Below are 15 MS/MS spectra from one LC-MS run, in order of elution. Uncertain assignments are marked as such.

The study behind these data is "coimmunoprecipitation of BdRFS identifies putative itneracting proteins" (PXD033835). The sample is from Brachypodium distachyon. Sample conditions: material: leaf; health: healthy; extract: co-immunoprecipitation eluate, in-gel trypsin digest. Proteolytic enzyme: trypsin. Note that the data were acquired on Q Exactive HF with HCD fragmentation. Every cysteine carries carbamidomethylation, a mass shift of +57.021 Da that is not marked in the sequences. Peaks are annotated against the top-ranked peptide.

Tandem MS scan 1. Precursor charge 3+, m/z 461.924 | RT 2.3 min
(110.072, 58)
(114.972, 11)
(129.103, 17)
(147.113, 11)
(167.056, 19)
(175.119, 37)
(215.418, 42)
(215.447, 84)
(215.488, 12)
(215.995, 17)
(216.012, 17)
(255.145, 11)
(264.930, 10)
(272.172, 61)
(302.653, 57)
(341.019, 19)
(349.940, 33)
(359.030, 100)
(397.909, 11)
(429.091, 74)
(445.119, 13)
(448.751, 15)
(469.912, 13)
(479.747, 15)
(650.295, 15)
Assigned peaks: nothing assigned
ID: unknown

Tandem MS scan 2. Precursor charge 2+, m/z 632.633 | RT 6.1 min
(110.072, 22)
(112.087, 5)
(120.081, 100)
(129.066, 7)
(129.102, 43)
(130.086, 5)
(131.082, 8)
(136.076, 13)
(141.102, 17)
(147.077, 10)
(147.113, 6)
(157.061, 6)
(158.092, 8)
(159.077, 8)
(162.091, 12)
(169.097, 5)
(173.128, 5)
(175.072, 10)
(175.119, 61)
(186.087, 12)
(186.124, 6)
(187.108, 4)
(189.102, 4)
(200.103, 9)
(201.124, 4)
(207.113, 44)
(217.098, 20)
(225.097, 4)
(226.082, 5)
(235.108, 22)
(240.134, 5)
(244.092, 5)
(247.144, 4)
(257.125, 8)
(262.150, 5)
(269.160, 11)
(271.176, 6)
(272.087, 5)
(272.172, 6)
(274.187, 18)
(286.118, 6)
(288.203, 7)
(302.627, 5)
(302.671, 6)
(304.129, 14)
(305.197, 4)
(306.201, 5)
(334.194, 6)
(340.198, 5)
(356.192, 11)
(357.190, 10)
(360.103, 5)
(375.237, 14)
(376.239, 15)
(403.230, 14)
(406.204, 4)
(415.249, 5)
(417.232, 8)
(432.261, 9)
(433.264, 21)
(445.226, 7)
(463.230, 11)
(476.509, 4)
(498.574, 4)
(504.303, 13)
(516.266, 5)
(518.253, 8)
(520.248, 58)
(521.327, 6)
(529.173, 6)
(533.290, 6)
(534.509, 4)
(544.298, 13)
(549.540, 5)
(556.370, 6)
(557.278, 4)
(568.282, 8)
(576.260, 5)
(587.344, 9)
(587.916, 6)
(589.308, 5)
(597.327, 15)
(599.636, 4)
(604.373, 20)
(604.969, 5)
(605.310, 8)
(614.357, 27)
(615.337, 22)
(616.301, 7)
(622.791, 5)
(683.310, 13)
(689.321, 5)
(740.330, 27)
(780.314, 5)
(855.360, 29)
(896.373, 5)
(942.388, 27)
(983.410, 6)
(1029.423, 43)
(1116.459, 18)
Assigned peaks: nothing assigned
ID: unassigned

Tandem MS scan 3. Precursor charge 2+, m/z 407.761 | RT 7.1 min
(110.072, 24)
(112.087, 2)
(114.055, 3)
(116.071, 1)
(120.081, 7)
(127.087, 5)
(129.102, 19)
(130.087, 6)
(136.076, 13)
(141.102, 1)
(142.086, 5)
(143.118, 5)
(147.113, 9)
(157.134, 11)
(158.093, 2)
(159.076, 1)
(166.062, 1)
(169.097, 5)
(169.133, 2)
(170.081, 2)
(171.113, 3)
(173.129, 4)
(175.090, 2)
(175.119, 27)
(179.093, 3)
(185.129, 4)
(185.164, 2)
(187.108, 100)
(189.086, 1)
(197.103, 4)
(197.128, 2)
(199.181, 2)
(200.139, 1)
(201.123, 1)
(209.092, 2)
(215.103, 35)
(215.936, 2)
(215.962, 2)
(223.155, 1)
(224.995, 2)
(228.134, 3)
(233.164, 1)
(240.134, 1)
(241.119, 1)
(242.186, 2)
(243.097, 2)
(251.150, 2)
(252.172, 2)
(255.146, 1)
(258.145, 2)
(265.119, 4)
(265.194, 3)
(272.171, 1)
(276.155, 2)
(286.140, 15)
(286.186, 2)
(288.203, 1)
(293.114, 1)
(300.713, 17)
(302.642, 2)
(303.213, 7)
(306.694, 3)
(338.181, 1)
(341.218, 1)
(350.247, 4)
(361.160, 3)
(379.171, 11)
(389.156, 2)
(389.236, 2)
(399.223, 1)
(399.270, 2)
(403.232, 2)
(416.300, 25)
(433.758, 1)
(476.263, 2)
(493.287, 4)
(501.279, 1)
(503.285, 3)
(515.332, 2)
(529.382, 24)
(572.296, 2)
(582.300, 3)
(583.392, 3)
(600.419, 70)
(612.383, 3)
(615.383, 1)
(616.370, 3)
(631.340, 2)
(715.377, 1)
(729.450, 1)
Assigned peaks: 175.119 [y1]; 303.213 [y2]; 416.300 [y3]; 529.382 [y4]; 265.194 [y4(2+)]; 600.419 [y5]; 300.713 [y5(2+)]; 350.247 [y6(2+)]; 215.103 [b2]; 286.140 [b3]; 399.223 [b4]; 158.093 [y1-NH3]; 286.186 [y2-NH3]; 399.270 [y3-NH3]; 583.392 [y5-NH3]; 187.108 [a2]; 258.145 [a3]; 143.118 [int. VA-CO]; 157.134 [int. AI-CO]; 171.113 [int. VA]; 185.129 [int. AI]; 242.186 [int. LK]; 112.087 [R-NH3 immonium]
ID: DVAILKR
Conf.: high, 90%
Cleavages seen: 6 of 6; Residues whose order the peaks leave open: none

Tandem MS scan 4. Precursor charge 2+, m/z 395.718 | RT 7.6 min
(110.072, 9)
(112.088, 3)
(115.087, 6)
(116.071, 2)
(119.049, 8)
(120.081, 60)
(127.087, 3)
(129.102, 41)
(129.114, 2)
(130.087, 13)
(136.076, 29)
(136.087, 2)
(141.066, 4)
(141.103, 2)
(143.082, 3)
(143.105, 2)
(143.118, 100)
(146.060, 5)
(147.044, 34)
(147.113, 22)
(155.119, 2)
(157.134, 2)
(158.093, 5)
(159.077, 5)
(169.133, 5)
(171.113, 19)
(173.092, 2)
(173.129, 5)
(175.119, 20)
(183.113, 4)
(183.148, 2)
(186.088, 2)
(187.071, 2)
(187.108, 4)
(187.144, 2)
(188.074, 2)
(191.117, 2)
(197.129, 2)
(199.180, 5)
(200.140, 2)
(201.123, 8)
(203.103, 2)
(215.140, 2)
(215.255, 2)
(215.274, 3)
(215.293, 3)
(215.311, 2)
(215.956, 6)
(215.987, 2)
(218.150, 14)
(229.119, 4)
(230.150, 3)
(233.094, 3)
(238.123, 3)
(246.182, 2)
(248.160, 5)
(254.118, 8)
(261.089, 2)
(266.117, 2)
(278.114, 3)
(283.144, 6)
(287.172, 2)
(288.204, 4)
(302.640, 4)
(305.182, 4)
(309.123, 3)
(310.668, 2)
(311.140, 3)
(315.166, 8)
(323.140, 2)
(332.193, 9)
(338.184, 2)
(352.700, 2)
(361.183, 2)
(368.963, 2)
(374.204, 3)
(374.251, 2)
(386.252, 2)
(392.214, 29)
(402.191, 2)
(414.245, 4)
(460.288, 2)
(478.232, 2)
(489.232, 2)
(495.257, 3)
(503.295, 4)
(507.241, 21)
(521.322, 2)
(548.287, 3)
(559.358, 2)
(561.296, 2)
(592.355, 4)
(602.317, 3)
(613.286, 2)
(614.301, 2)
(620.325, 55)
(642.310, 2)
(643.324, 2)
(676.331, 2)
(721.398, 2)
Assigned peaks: 147.113 [y1]; 248.160 [y2]; 305.182 [y3]; 392.214 [y4]; 507.241 [y5]; 620.325 [y6]; 310.668 [y6(2+)]; 171.113 [b2]; 129.102 [y1-H2O]; 130.087 [y1-NH3]; 230.150 [y2-H2O]; 287.172 [y3-H2O]; 374.204 [y4-H2O]; 489.232 [y5-H2O]; 602.317 [y6-H2O]; 143.118 [a2]
ID: GILDSGTK
Conf.: high, 95%
Cleavages seen: 6 of 7; Residues whose order the peaks leave open: G1-I2

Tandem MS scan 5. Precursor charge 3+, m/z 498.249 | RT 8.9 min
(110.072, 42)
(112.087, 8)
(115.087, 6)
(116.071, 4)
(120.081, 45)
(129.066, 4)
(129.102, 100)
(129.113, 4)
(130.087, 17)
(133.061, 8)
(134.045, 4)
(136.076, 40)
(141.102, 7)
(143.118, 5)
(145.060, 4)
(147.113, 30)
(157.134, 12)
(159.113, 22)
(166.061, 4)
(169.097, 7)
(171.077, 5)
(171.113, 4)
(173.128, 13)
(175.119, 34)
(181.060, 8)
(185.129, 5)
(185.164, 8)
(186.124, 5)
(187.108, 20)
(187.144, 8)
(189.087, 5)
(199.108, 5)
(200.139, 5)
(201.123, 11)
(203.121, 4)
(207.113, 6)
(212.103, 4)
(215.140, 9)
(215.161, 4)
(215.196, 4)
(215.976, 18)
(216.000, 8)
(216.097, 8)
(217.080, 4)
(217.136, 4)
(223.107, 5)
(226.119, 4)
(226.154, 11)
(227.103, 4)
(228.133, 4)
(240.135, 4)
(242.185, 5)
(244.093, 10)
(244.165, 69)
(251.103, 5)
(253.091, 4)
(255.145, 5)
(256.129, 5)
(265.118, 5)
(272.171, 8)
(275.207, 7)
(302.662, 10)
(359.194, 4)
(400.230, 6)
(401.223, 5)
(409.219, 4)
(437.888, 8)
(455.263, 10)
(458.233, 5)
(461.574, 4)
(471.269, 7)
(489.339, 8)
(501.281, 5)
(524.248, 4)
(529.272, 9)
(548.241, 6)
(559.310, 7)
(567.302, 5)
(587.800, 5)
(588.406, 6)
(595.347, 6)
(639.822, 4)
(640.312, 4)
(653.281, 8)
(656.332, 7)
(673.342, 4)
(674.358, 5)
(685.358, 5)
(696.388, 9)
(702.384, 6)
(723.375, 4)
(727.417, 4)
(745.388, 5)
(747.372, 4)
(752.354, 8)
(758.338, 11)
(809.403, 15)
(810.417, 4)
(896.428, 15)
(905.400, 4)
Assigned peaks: nothing assigned
ID: no peptide assigned

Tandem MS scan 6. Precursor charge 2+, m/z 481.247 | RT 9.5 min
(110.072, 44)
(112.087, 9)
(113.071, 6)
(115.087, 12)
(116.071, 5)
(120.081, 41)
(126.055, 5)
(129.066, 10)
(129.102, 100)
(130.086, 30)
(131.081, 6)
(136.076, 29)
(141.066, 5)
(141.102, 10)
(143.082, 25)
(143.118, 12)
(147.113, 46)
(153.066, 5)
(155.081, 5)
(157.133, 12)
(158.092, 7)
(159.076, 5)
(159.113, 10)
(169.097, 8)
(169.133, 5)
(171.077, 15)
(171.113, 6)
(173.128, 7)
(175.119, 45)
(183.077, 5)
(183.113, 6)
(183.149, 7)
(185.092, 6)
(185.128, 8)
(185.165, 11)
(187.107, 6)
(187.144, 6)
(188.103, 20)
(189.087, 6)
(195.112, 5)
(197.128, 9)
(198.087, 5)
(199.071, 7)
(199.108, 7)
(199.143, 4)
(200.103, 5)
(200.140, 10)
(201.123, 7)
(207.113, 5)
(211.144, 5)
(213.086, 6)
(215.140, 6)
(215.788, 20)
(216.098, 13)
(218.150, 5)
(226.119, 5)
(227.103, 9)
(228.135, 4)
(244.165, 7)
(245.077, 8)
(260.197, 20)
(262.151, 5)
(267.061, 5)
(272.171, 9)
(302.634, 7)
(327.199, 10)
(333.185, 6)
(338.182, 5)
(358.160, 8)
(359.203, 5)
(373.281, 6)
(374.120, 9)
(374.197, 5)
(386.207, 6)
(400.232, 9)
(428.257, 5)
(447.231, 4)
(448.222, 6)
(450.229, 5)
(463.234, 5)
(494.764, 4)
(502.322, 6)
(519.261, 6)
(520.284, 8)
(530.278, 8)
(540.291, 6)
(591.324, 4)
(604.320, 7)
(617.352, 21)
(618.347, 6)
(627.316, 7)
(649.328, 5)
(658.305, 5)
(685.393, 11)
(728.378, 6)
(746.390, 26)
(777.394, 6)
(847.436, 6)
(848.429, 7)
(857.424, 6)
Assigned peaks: 147.113 [y1]; 260.197 [y2]; 373.281 [y3]; 502.322 [y4]; 617.352 [y5]; 746.390 [y6]; 847.436 [y7]; 216.098 [b2]; 129.102 [y1-H2O]; 130.086 [y1-NH3]; 728.378 [y6-H2O]; 198.087 [b2-H2O]; 199.071 [b2-NH3]; 188.103 [a2]; 358.160 [int. DEI]; 374.120 [int. EDE]
ID: NTEDEILK
Conf.: very high, 99%
Cleavages seen: 7 of 7; Residues whose order the peaks leave open: none

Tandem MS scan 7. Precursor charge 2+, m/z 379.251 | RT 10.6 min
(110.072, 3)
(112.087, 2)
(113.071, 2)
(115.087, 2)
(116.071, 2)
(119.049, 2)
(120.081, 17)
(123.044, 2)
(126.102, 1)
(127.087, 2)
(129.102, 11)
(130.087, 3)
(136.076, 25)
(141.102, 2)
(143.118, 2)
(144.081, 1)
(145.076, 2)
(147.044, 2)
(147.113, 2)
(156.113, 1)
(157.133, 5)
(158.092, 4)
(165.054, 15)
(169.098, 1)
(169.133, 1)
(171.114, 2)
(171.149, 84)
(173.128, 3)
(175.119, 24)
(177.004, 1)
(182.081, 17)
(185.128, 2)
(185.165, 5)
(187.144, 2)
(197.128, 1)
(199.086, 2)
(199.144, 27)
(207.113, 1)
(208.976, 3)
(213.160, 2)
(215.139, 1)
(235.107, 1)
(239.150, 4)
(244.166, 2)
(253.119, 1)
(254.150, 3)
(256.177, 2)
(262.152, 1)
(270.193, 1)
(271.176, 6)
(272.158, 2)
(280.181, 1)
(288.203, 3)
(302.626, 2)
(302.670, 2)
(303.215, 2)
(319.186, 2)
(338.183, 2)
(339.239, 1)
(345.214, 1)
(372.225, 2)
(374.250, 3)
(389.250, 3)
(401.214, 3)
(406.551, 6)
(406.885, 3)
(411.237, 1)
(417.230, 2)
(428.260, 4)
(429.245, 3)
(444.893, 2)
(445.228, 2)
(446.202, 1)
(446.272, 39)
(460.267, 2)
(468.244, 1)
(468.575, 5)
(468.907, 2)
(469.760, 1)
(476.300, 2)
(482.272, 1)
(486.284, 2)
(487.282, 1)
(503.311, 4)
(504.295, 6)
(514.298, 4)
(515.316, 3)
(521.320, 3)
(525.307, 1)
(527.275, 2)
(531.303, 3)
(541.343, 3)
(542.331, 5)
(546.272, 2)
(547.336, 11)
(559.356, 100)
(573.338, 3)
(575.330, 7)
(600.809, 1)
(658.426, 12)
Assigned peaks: 175.119 [y1]; 288.203 [y2]; 389.250 [y3]; 446.272 [y4]; 559.356 [y5]; 280.181 [y5(2+)]; 658.426 [y6]; 199.144 [b2]; 158.092 [y1-NH3]; 270.193 [y2-H2O]; 271.176 [y2-NH3]; 372.225 [y3-NH3]; 428.260 [y4-H2O]; 429.245 [y4-NH3]; 541.343 [y5-H2O]; 542.331 [y5-NH3]; 171.149 [a2]; 143.118 [int. IG-CO]; 171.114 [int. IG]; 185.165 [int. VI-CO]; 187.144 [int. TL-CO]; 197.128 [int. TL-H2O]; 213.160 [int. VI]; 215.139 [int. TL]; 254.150 [int. IGT-H2O]; 272.158 [int. IGT]; 112.087 [R-NH3 immonium]
ID: VVIGTLR
Conf.: high, 95%
Cleavages seen: 6 of 6; Residues whose order the peaks leave open: none

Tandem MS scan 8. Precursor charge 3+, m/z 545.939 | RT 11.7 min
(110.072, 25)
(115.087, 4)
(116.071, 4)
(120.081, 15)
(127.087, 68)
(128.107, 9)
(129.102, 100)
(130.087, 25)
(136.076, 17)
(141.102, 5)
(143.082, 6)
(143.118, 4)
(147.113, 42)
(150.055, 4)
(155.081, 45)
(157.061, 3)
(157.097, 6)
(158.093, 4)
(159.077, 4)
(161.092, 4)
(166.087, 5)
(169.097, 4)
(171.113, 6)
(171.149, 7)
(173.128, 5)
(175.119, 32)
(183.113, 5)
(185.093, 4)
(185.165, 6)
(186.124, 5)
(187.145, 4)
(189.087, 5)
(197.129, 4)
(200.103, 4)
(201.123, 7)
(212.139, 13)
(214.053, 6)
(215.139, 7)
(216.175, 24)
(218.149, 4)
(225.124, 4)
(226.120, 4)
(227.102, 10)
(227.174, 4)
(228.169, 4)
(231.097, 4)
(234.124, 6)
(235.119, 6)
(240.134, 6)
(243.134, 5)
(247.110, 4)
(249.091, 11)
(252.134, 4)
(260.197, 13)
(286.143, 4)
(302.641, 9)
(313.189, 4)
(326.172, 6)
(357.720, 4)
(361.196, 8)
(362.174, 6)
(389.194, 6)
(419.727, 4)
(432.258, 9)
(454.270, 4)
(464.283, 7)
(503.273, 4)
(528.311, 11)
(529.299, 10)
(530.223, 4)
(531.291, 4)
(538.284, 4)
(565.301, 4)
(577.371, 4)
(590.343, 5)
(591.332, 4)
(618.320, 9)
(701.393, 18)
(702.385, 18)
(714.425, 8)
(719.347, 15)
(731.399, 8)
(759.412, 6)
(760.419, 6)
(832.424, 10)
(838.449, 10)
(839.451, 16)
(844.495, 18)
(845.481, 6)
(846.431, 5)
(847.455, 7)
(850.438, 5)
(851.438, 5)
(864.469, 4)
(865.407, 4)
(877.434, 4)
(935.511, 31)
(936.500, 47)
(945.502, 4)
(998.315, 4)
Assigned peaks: 147.113 [y1]; 260.197 [y2]; 464.283 [y4]; 577.371 [y5]; 714.425 [y6]; 357.720 [y6(2+)]; 186.124 [b2]; 530.223 [b10(2+)]; 129.102 [y1-H2O]; 130.087 [y1-NH3]; 169.097 [b2-NH3]; 110.072 [H immonium]; 120.081 [F immonium]
ID: KGM[Oxidation]GDM[Oxidation]GNVHLGFLK
Conf.: moderate, 65%

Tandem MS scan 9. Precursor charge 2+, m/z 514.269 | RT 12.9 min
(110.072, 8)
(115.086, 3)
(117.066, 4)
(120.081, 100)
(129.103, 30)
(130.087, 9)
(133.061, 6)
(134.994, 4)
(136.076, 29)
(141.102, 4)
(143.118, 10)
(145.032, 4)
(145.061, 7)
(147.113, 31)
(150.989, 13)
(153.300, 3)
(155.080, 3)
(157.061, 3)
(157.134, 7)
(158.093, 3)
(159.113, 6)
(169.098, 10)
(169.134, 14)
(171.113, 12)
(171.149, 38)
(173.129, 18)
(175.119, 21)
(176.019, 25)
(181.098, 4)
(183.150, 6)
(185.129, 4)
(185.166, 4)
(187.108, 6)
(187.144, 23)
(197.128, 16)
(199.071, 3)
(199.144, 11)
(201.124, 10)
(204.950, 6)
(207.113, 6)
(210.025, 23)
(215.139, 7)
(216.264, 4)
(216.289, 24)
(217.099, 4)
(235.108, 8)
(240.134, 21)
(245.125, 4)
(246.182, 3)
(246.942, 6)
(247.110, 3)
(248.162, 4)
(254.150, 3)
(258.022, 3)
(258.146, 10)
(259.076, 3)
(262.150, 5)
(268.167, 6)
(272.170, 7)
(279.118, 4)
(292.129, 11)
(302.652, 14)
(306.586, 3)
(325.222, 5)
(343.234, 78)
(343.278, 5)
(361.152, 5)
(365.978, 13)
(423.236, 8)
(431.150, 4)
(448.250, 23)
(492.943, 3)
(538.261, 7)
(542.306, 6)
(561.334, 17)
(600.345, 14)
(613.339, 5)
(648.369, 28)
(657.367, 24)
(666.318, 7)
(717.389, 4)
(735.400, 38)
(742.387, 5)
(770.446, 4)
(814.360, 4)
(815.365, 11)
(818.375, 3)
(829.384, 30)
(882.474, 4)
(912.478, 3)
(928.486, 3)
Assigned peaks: nothing assigned
ID: unassigned
Part of the spectrum fits: SGFSSISVSR (2+), giving 145.061 [b2]; 175.119 [y1]; 262.150 [y2]; 292.129 [b3]; 448.250 [y4]; 561.334 [y5]; 648.369 [y6]; 735.400 [y7]; 882.474 [y8]

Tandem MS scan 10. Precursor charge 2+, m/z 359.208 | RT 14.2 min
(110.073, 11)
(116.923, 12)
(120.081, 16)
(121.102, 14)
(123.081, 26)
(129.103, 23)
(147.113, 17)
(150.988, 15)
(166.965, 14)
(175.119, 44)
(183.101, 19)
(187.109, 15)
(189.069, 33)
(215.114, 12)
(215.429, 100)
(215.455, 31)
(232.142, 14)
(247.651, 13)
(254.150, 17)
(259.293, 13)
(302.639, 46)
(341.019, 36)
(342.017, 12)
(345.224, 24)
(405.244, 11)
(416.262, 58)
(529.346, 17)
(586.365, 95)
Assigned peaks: 175.119 [y1]; 416.262 [y4]; 529.346 [y5]; 586.365 [y6]; 189.069 [b2]
ID: MGLGIAR
Conf.: moderate, 80%

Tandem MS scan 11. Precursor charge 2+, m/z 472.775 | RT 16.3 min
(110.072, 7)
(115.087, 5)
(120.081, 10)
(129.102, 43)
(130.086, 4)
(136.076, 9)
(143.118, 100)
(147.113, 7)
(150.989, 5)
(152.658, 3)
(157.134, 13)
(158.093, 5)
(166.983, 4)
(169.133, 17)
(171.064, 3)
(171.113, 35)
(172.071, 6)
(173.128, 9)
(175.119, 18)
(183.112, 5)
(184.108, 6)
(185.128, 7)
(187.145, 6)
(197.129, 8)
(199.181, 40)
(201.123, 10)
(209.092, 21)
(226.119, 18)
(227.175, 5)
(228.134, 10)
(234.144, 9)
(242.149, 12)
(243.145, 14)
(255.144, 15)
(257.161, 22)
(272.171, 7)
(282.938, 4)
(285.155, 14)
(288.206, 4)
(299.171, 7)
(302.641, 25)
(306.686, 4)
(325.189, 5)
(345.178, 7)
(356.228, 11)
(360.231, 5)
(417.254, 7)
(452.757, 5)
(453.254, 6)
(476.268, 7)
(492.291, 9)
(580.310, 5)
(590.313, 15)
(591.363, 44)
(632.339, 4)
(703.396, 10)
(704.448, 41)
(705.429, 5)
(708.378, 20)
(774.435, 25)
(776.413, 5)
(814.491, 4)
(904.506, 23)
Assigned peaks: 147.113 [y1]; 234.144 [y2]; 476.268 [y4]; 590.313 [y5]; 703.396 [y6]; 774.435 [y7]; 171.113 [b2]; 242.149 [b3]; 129.102 [y1-H2O]; 130.086 [y1-NH3]; 345.178 [y3-H2O]; 143.118 [a2]; 299.171 [int. ALN]
ID: GIALNLESK
Conf.: high, 90%
Cleavages seen: 6 of 8; Residues whose order the peaks leave open: G1-I2, L6-E7

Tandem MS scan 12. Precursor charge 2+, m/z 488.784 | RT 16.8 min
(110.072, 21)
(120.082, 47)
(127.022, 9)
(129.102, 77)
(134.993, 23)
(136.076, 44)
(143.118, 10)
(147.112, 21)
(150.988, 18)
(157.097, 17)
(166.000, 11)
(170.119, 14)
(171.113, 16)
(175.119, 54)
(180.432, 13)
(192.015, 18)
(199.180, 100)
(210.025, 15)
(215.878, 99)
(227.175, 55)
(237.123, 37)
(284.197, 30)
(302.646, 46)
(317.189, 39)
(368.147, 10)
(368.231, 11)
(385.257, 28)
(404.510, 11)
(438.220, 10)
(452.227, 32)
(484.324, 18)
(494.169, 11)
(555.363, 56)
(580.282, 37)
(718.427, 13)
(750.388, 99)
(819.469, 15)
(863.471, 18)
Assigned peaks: 175.119 [y1]; 452.227 [y4]; 580.282 [y5]; 750.388 [y7]; 863.471 [y8]; 227.175 [b2]; 284.197 [b3]; 199.180 [a2]; 136.076 [Y immonium]
ID: ILGIQGGYR
Conf.: high, 90%
Cleavages seen: 6 of 8; Residues whose order the peaks leave open: G6-Y8

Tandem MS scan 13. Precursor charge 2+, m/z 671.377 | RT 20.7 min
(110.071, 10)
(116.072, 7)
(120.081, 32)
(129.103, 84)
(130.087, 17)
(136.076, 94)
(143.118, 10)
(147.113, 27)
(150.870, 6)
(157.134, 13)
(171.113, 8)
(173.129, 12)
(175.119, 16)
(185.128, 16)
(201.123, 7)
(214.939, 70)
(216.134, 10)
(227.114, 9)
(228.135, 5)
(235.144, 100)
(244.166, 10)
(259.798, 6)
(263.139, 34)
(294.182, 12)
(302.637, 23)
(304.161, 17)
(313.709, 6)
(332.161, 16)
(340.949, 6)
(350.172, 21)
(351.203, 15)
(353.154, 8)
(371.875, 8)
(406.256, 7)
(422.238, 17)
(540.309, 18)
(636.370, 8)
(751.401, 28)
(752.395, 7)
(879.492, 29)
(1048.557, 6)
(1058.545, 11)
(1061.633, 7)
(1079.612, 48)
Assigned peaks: nothing assigned
ID: unidentified

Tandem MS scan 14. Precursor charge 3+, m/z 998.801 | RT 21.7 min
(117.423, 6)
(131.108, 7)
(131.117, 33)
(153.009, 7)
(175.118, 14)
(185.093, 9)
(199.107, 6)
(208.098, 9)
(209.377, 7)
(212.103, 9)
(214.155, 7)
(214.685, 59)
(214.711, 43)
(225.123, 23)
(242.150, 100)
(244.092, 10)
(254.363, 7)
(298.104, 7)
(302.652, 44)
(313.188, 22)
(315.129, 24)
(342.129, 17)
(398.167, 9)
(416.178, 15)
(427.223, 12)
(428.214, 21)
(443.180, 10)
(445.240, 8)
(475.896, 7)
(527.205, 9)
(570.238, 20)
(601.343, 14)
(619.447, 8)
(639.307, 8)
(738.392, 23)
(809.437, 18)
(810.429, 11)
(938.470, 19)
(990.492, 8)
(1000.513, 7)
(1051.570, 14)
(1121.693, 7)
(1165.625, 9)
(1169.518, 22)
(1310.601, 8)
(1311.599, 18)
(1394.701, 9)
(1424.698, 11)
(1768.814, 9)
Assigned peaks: nothing assigned
ID: no peptide assigned

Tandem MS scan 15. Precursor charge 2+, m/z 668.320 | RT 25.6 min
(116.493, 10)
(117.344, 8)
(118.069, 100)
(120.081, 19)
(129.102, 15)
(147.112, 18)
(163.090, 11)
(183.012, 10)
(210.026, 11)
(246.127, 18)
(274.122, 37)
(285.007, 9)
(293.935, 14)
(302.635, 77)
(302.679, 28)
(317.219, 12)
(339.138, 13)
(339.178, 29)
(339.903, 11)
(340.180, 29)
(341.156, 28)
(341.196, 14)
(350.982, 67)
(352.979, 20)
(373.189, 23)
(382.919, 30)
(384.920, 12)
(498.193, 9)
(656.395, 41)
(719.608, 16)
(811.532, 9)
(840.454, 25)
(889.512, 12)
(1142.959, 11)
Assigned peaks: nothing assigned
ID: unknown